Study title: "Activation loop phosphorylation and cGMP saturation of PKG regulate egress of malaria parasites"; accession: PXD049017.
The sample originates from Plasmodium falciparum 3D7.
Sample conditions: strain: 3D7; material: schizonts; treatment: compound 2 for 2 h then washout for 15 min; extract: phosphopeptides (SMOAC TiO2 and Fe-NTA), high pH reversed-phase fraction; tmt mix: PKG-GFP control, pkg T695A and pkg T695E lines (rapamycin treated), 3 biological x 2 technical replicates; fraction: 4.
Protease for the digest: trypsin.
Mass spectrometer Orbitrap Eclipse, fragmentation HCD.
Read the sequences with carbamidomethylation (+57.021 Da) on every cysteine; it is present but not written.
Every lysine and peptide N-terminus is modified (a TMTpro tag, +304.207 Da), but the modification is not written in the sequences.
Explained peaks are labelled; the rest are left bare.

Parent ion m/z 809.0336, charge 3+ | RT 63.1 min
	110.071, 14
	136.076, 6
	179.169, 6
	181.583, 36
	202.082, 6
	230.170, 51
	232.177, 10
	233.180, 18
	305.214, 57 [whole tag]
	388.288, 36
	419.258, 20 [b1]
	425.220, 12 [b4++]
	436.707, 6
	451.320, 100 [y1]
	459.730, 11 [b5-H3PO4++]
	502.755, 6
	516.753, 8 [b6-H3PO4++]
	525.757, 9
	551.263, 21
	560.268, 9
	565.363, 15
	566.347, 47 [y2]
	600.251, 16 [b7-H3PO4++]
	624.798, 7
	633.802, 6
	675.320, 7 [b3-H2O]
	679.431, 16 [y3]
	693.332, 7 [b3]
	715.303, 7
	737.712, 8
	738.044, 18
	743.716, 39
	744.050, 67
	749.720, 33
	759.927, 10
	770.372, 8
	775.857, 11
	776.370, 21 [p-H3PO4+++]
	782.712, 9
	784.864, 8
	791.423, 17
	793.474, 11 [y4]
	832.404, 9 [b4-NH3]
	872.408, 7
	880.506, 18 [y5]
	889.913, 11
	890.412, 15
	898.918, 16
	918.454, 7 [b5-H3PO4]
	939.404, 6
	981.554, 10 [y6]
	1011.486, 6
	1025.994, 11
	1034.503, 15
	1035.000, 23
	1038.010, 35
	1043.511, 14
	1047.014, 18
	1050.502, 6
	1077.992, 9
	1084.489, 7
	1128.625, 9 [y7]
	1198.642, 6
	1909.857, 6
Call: NCNRS[Phospho]NS[Phospho]FTSNIDK
Conf.: probable
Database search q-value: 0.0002; Neutral mass: 2424.079 Da